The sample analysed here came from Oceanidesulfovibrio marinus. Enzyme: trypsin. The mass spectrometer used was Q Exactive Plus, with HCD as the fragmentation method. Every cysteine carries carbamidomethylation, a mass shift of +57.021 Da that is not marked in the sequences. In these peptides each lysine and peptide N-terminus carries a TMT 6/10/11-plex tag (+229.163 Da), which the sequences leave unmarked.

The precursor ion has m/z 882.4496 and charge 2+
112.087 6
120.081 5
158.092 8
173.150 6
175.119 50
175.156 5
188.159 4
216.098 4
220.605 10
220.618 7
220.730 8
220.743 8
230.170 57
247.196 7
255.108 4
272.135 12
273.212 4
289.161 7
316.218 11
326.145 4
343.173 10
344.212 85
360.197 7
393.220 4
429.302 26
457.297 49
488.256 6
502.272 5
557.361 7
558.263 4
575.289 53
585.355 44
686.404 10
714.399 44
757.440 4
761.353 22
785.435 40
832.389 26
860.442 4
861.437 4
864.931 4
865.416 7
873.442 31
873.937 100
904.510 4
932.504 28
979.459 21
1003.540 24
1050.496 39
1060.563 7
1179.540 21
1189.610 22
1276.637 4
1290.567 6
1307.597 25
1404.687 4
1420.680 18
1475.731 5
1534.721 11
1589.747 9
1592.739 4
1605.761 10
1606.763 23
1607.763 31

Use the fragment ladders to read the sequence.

Precursor m/z 882.4496 at 2+ works out to 1762.885 Da neutral mass.

Series: y; read from: C-terminus; start: water plus a proton (19.018):
y1 175.119: +156.101 = R
y2 289.161: +114.042 = N
y3 360.197: +71.036 = A
y4 488.256: +128.059 = Q
y5 575.289: +87.033 = S
y? 761.353: +186.064 = a gap that fits W, or A + D, or E + G (order open)
y? 832.389: +71.036 = A
y? 979.459: +147.070 = F
y? 1050.496: +71.037 = A
y? 1179.540: +129.044 = E
y? 1307.597: +128.057 = Q
y? 1420.680: +113.083 = L/I
Taking the last y ion from MH+ leaves 343.21 = N with the terminal +229.16

We read the b series from the N-terminus, starting from a proton (1.007):
b1 344.212: +343.205 = N with the terminal +229.16
b2 457.297: +113.085 = L/I
b3 585.355: +128.058 = Q
b4 714.399: +129.044 = E
b5 785.435: +71.036 = A
b6 932.504: +147.069 = F
b7 1003.540: +71.036 = A
b8 1060.563: +57.023 = G
b9 1189.610: +129.047 = E
b10 1276.637: +87.027 = S
b11 1404.687: +128.050 = Q
b12 1475.731: +71.044 = A
Remainder from the last b ion to MH+ minus water: 270.15 = a gap that fits N + R (order open)

NLQEAFAGESQANR, calculated mass 1762.880 Da, is the peptide that was matched. The ladders do not distinguish L from I.

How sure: 0.99
Peak assignments: 175.119 y1, 289.161 y2, 360.197 y3, 488.256 y4, 575.289 y5, 761.353 y7, 832.389 y8, 979.459 y9, 1050.496 y10, 1179.540 y11, 1307.597 y12, 1420.680 y13, 344.212 b1, 457.297 b2, 585.355 b3, 714.399 b4, 785.435 b5, 932.504 b6, 1003.540 b7, 1060.563 b8, 1189.610 b9, 1276.637 b10, 1404.687 b11, 1475.731 b12, 158.092 y1-NH3, 272.135 y2-NH3, 343.173 y3-NH3, 558.263 y5-NH3, 1290.567 y12-NH3, 316.218 a1, 429.302 a2, 557.361 a3, 686.404 a4, 757.440 a5, 904.510 a6, 873.442 precursor-H2O++, 873.937 precursor-NH3++, 216.098 int. SQ, 112.087 imm(R-NH3), 120.081 imm(F), 230.170 cleaved tag